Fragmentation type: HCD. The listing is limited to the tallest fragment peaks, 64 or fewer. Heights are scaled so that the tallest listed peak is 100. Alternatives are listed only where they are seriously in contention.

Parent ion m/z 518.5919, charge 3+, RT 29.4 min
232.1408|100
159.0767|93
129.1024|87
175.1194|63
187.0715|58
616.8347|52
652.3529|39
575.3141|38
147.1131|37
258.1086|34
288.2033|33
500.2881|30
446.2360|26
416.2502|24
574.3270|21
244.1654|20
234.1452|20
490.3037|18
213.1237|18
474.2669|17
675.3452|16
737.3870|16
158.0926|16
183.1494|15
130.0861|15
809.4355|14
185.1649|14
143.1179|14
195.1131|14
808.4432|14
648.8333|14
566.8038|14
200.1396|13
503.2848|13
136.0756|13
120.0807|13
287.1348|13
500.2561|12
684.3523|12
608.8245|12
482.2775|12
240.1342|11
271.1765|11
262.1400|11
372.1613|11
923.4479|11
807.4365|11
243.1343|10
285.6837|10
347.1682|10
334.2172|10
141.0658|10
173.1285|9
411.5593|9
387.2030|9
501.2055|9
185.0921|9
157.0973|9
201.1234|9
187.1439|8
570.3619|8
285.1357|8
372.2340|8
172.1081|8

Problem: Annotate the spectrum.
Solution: y1 175.1194 | y2 232.1408 | y3 347.1682 | y4 446.2360 | y5 574.3270 | y7 808.4432 | y10^2+ 575.3141 | y11^2+ 648.8333 | y12^2+ 684.3523 | b2 187.0715 | b3 258.1086 | y1-17 158.0926 | y8-17^2+ 474.2669 | y10-17^2+ 566.8038 | y11-64^2+ 616.8347 | y12-64^2+ 652.3529 | y12-18^2+ 675.3452 | a2 159.0767

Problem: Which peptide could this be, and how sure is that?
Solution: DAAM[+15.9949]NARPHKVDGR
Estimated probability: 99%

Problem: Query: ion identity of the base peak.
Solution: What appears at m/z 232.1408 is y2, namely the last 2 residues (GR), charge 1+.

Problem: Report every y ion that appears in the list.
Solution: y1, y2, y3, y4, y5, y7, y10, y11 and y12.